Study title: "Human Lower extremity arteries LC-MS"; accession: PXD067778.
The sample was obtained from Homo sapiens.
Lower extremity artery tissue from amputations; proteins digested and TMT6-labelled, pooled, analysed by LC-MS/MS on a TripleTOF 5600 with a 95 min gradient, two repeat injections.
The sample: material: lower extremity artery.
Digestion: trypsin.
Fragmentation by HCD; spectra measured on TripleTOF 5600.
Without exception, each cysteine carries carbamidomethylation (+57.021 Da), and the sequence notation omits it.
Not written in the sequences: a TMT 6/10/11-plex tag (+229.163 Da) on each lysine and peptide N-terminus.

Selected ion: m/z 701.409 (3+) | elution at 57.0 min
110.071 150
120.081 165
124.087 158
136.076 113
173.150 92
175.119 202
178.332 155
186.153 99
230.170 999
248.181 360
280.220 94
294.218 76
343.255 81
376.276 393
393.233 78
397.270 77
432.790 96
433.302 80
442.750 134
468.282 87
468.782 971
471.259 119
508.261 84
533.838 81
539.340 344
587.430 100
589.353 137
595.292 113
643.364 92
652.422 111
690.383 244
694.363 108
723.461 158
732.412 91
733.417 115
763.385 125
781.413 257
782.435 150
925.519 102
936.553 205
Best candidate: KAYDLQSDAIYK [about even] / KAYDLQSDALYK [about even]
The sequence fits with Ile and with Leu.
Precursor neutral mass: 2101.205 Da
Fragment ions, taking the likeliest candidate: imm. Y at 136.08 | whole tag at 230.17 | b1^2 at 294.22 | y1 at 376.28 | b4^2 at 468.78 | y2 at 539.34 | b1 at 587.43 | b6^2 at 589.35 | y3 at 652.42 | b8^2 at 690.38 | y4 at 723.46 | y6 at 925.52 | b4 at 936.55